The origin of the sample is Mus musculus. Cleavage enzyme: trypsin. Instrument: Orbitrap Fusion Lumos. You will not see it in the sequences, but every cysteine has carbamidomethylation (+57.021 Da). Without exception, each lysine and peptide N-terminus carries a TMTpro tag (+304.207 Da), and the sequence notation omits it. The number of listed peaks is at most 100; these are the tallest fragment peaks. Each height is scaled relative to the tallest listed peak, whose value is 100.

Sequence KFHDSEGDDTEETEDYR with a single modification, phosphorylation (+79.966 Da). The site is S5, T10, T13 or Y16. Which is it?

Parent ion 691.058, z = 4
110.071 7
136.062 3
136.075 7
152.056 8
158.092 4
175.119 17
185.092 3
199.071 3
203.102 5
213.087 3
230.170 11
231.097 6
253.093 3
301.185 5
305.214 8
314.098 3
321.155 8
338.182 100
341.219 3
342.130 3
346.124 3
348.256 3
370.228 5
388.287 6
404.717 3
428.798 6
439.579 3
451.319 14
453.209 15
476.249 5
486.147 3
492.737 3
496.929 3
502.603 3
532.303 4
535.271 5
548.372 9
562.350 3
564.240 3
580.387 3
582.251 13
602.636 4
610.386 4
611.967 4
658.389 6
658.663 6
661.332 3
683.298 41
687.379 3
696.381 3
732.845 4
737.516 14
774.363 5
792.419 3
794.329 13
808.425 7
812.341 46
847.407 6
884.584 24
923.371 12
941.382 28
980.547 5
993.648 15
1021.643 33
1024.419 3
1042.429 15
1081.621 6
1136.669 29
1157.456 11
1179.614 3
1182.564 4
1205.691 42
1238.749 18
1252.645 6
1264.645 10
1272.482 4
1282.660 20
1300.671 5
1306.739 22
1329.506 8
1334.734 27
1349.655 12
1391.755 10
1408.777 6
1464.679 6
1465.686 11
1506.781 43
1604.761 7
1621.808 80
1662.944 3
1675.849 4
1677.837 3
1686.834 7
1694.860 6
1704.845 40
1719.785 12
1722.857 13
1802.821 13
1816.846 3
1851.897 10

Ion evidence (y8 at 1042.429, y9 at 1157.456 and b9 at 1719.785) fits S5, not T10. Placement on S5 fits y5 at 683.298, y6 at 812.341 and y7 at 941.382; placement on T13 does not. y2 at 338.182, y5 at 683.298 and y6 at 812.341 will fit S5 but will not fit Y16. Position of the modification: S5. Written out: KFHDS(ph)EGDDTEETEDYR.

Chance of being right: 99%
Peak assignments:
imm. H: 110.071
imm. Y: 136.075
y1-NH3: 158.092
y1: 175.119
int. TE-CO: 203.102
int. TE-H2O: 213.087
int. TE: 231.097
int. HD: 253.093
tag ion: 305.214
y2-NH3: 321.155
y2: 338.182
b3 3+: 341.219
int. DTE: 346.124
y3: 453.209
y4-H2O: 564.240
y4: 582.251
y5: 683.298
b7-H3PO4 2+: 696.381
b1: 737.516
y6-H2O: 794.329
y6: 812.341
b2: 884.584
y7-H2O: 923.371
y7: 941.382
a3: 993.648
b3: 1021.643
y8-H2O: 1024.419
y8: 1042.429
b4: 1136.669
y9: 1157.456
b5-H3PO4: 1205.691
y10: 1272.482
y11: 1329.506
b6-H3PO4: 1334.734
b7-H3PO4: 1391.755
b8-H3PO4: 1506.781
b8: 1604.761
b9-H3PO4: 1621.808
b9: 1719.785
b10-H3PO4: 1722.857
b10-H2O: 1802.821
b11-H3PO4: 1851.897